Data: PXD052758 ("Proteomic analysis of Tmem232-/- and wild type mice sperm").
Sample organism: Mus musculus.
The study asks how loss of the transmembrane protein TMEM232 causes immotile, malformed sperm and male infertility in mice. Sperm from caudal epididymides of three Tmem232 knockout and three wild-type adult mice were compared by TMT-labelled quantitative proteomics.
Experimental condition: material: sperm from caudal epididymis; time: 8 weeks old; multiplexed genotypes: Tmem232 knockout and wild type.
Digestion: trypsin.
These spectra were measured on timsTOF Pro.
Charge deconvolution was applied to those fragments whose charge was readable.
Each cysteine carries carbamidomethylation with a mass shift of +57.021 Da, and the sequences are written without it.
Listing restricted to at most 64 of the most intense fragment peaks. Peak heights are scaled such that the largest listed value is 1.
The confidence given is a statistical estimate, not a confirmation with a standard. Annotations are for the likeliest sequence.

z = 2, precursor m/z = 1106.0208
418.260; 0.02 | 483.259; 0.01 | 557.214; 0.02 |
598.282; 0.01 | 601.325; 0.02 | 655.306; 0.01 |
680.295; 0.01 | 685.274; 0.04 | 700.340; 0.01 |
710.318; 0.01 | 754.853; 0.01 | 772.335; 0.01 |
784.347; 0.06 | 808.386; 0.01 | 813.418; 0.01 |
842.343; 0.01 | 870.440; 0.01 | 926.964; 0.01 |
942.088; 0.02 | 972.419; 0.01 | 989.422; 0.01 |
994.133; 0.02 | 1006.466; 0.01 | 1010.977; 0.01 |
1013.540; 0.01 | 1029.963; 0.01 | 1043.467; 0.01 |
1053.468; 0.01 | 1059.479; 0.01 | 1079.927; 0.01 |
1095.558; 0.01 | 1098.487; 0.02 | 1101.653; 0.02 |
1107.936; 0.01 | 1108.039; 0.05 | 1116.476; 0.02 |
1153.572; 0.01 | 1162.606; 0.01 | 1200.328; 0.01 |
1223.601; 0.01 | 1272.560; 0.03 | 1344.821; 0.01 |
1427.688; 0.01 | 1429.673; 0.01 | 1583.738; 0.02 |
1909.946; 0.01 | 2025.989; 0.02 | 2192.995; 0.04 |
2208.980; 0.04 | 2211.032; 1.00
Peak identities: 2211.03 is prec+, 1098.49 is b9-H2O+, 1223.60 is y10+, 1095.56 is y9+, 700.34 is y12-H2O++, 598.28 is b10-H2O++
Likeliest peptide: EPHWFPGHQPELDPPHYK
Est. probability: 60%
Next best: MQLRRPSDQEVSESMDFR (15%); something else (25%)
Precursor neutral mass: 2210.027 Da